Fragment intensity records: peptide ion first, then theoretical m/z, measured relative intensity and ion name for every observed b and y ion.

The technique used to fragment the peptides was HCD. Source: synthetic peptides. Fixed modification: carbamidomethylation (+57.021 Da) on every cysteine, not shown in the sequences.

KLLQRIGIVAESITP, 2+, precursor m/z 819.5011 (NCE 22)
116.071 0.02 <y1>
217.118 0.07 <y2>
611.388 0.03 <b11(2+)>
617.314 0.01 <y6>
654.904 0.07 <b12(2+)>
711.446 0.29 <b13(2+)>
761.969 1.00 <b14(2+)>
922.620 0.02 <b8>
1021.688 0.02 <b9>
1221.768 0.01 <b11>
1421.884 0.04 <b13>

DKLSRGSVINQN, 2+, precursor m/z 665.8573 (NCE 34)
133.061 0.93 <y1>
244.129 0.41 <b2>
261.119 0.68 <y2>
357.213 0.27 <b3>
372.704 0.05 <b7(2+)>
375.162 0.54 <y3>
422.238 0.27 <b8(2+)>
444.245 0.02 <b4>
478.780 0.37 <b9(2+)>
488.246 0.10 <y4>
535.801 0.54 <b10(2+)>
599.831 0.66 <b11(2+)>
600.346 0.59 <b5>
608.344 0.15 <y11(2+)>
744.400 0.15 <b7>
843.468 0.80 <b8>
887.469 0.05 <y8>
956.552 1.00 <b9>
974.501 0.20 <y9>
1070.595 0.73 <b10>
1087.585 0.22 <y10>
1198.654 0.07 <b11>

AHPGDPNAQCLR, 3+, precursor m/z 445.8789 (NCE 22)
175.119 0.10 <y1>
209.103 0.41 <b2>
224.620 0.05 <y3(2+)>
239.606 0.01 <b5(2+)>
288.132 0.06 <b6(2+)>
288.203 0.14 <y2>
288.650 0.07 <y4(2+)>
324.168 0.14 <y5(2+)>
345.154 0.26 <b7(2+)>
363.178 0.01 <b4>
380.672 0.50 <b8(2+)>
429.716 0.30 <y7(2+)>
444.702 0.05 <b9(2+)>
448.234 1.00 <y3>
478.204 0.72 <b5>
524.717 0.01 <b10(2+)>
564.267 0.18 <y10(2+)>
575.257 0.15 <b6>
576.292 0.57 <y4>
647.329 0.38 <y5>
689.300 0.32 <b7>
760.337 0.14 <b8>
858.425 0.01 <y7>
888.396 0.01 <b9>